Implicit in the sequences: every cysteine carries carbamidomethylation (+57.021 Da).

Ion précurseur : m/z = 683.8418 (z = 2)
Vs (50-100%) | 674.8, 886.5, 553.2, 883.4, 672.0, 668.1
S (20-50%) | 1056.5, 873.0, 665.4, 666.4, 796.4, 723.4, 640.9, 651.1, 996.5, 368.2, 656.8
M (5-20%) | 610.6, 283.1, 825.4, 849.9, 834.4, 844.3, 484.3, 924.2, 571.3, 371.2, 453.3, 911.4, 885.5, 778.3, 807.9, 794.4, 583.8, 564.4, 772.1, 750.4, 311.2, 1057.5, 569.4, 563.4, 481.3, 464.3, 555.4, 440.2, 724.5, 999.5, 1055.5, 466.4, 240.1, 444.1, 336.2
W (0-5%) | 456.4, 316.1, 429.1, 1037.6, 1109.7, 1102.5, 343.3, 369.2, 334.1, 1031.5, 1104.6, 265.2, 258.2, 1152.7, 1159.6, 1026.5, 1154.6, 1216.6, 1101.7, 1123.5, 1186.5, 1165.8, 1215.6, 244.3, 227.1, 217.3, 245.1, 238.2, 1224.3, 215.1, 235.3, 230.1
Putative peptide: FYGLYCVQAGGK(+4) (prob. 99%)
Modified residues: a SILAC label on K12
Monoisotopic mass: 1365.6689 Da
Mass error: +0.1 ppm
Intensity explained: 34%
Protein match: Phosphatidylinositol 4-phosphate 5-kinase type-1 alpha (PIP5K1A, Q99755)
Species: Homo sapiens
Order not fixed by the main ion series: none
Ion assignments: 265.2 = y3+; 283.1 = a2+; 311.2 = b2+; 336.2 = y4+; 368.2 = b3+; 369.2 = b3+ isotope; 453.3 = a4+; 464.3 = y5+; 481.3 = b4+; 563.4 = y6+; 610.6 = y11++; 674.8 = p-H2O++; 723.4 = y7+; 724.5 = y7+ isotope; 885.5 = b7-H2O+; 886.5 = y8+; 999.5 = y9+; 1031.5 = b8+; 1056.5 = y10+; 1057.5 = y10+ isotope; 1102.5 = b9+; 1159.6 = b10+; 1216.6 = b11+

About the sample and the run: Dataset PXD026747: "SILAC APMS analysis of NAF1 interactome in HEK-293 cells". The material is from Homo sapiens. Sample details: strain: Flp-In T-REx 293; material: cells; time: 3 h induction. Protease for the digest: trypsin. The spectra were recorded on LTQ Orbitrap Elite. Low-resolution MS/MS; allow 0.5 m/z on fragment masses.